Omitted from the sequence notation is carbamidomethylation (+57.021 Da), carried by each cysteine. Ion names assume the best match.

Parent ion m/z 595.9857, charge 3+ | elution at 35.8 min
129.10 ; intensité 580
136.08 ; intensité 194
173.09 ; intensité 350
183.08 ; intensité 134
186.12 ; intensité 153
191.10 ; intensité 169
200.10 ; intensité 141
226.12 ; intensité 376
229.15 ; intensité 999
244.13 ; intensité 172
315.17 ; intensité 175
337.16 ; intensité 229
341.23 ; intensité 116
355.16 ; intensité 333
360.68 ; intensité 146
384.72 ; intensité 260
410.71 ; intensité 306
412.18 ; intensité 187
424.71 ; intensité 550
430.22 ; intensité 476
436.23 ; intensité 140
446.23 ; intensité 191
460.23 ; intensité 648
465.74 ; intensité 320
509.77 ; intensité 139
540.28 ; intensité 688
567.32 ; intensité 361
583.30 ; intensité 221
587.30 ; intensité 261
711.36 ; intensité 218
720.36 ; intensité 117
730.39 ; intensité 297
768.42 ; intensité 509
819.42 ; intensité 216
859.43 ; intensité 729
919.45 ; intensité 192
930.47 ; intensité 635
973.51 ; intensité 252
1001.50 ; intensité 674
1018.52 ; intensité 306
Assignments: 183.08 is b2-NH3+, 186.12 is internal GK, 200.10 is b2+, 226.12 is internal PQ, 229.15 is y2+, 315.17 is internal EGK, 337.16 is b3+, 355.16 is internal PQE, 384.72 is y7++, 412.18 is internal PQEG, 424.71 is b7++, 436.23 is b4+, 460.23 is b8++, 509.77 is b9++, 540.28 is internal PQEGK, 583.30 is b5+, 711.36 is b6+, 768.42 is y7+, 919.45 is b8+, 1018.52 is b9+
Putative peptide: AQHVFQHAVPQEGKPI [0.99]
Mods: none
Chemical formula: C81H124N24O22
Theoretical neutral mass: 1784.9322 Da
Mass error: +1.7 ppm
Backbone bonds with an ion: 9 of 15
Neutral mass: 1784.935 Da

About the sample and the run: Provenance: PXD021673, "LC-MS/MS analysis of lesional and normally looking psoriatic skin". Species of origin: Homo sapiens. Proteins were proteolysed with trypsin. The instrument was Q Exactive, and the fragmentation method was HCD.